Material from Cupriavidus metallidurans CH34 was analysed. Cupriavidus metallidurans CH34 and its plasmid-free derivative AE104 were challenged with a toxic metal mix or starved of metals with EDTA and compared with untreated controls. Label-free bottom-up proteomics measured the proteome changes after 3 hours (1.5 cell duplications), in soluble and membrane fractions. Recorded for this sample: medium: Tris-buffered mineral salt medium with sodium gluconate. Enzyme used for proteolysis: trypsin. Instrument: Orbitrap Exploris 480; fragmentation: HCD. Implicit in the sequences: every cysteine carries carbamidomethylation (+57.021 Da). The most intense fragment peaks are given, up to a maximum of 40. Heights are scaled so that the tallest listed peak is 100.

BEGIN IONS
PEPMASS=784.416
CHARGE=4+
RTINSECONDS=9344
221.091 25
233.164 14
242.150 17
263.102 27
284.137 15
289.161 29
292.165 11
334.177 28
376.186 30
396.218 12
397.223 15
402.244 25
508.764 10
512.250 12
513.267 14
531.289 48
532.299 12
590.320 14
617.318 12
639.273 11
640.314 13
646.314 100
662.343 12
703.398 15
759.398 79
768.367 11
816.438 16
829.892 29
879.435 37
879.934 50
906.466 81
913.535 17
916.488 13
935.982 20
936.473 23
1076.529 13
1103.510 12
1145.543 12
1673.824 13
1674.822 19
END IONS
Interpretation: YGLLTNPGLQIYKPWLDQQFIDELGGR
Assignment confidence: 90%
Share of listed intensity explained: 63%
Bond coverage: 11 of 26
Protein: Argininosuccinate synthase (argG, Q1LAP1)
Position in protein: 143-169
Taxon: Cupriavidus metallidurans
Neutral mass: 3133.635 Da
Stretches of unproven order: Y1-G2, L4-N6, L9-K13, P14-Q19, F20-I21, G25-R27
Labelled peaks:
221.091,b2
242.150,internal-LQ
284.137,internal-PW
289.161,y3
292.165,internal-YK
334.177,b3
376.186,internal-FID
397.223,internal-PWL
402.244,y4
508.764,y9-H2O²⁺
512.250,internal-PWLD
531.289,y5
646.314,y6
662.343,b6
759.398,b7
768.367,internal-PWLDQQ
816.438,b8
906.466,y8
1145.543,y10-NH3
1673.824,y14
1674.822,y14+i